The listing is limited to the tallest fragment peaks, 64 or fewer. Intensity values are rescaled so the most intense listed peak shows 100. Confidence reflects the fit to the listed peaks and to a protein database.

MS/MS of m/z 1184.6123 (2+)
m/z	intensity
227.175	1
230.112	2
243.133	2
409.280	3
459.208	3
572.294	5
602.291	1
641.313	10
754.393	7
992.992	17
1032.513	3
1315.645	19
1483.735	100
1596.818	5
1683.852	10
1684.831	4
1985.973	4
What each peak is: 602.29 (y4) | 1032.51 (y8) | 1315.65 (y10 +PW) | 1483.74 (y12 +PA) | 1596.82 (y13 +L) | 1683.85 (y14 +S) | 227.18 (b2 +IL) | 572.29 (b5 +ETD) | 754.39 (b7-H2O) | 243.13 (int. LE) | 459.21 (int. LETD)
Interpretation: ILETDLSLPAPWGPYLYYTR
Assignment confidence: high, 90%
Competing matches: none in contention
Modified residues: none; Chemical formula: C114H166N24O31; Calculated monoisotopic mass: 2367.2151 Da; Precursor error: -2.1 ppm; Matched intensity: 80%; Backbone bonds with an ion: 8 of 19; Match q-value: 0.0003; From protein: Peptidase (PP_4583, Q88E83); Organism: Pseudomonas putida; Measured neutral mass: 2367.210 Da; Residues the ladder does not order: E3-D5, P9-A10, P11-W12, G13-L16, Y17-R20

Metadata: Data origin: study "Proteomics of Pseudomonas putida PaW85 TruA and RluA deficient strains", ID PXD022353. Organism: Pseudomonas putida KT2440. The study asks how loss of the tRNA pseudouridine synthases TruA or RluA changes the proteome of Pseudomonas putida, in relation to an elevated mutation frequency. Wild-type, truA deletion and rluA deletion strains were grown in three independent cultures each to mid-log phase and compared by label-free whole-cell proteomics. Experimental condition: strain: PaW85 (KT2440 isogenic); material: whole cells; genotype: wild type; medium: M9 glucose + casamino acids; time: mid-log phase. Protein cleavage by trypsin. The instrument in this experiment was LTQ Orbitrap XL.